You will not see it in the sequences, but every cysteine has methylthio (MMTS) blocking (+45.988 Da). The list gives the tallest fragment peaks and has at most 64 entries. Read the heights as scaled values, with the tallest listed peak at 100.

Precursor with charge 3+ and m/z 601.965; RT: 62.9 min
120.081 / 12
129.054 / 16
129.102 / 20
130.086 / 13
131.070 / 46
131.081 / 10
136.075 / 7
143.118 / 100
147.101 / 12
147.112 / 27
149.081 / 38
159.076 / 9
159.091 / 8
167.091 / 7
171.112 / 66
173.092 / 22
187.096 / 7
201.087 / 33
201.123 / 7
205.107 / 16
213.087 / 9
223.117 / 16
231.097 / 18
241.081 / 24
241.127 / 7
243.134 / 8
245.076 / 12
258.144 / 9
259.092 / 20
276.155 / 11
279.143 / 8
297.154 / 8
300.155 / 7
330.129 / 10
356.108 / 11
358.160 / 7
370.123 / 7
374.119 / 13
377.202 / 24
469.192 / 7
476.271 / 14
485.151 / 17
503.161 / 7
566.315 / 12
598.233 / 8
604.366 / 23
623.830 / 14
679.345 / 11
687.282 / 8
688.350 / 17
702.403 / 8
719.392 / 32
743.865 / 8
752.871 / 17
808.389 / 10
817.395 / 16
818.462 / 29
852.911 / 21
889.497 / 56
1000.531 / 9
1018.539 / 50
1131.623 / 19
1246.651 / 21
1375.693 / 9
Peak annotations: 147.112 = y1; 276.155 = y2; 377.202 = y3; 476.271 = y4; 604.366 = y5; 719.392 = y6; 818.462 = y7; 889.497 = y8; 1018.539 = y9; 1131.623 = y10; 566.315 = y10^2+; 1246.651 = y11; 623.830 = y11^2+; 1375.693 = y12; 688.350 = y12^2+; 752.871 = y13^2+; 817.395 = y14^2+; 852.911 = y15^2+; 171.112 = b2; 300.155 = b3; 129.102 = y1-18; 130.086 = y1-17; 258.144 = y2-18; 1000.531 = y9-18; 679.345 = y12-18^2+; 743.865 = y13-18^2+; 808.389 = y14-18^2+; 143.118 = a2; 173.092 = internal-AE-28; 201.087 = internal-AE; 201.123 = internal-VT; 213.087 = internal-TE-18; 231.097 = internal-TE; 241.081 = internal-EE-18; 243.134 = internal-LE; 245.076 = internal-ED; 259.092 = internal-EE; 330.129 = internal-AEE; 356.108 = internal-EED-18; 358.160 = internal-EDL; 374.119 = internal-EED; 503.161 = internal-EEED
Proposed sequence: VAEEEDLEAVDKVTEK
Match confidence: very strong, 99%
Alternative assignments: n/a
Mods: none
Molecular formula: C76H126N18O32
Theoretical neutral mass: 1802.8786 Da
Share of listed intensity explained: 76%
Protein match: Eukaryotic translation initiation factor 2 subunit beta (AXG93_1024s1010, A0A176VPK6)
Residues: 38-53
Organism: Marchantia polymorpha
Observed mass: 1802.873 Da

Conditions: Sample: Marchantia polymorpha. Proteins were digested with trypsin. Fragment spectra were generated by HCD and measured on Orbitrap Exploris 480.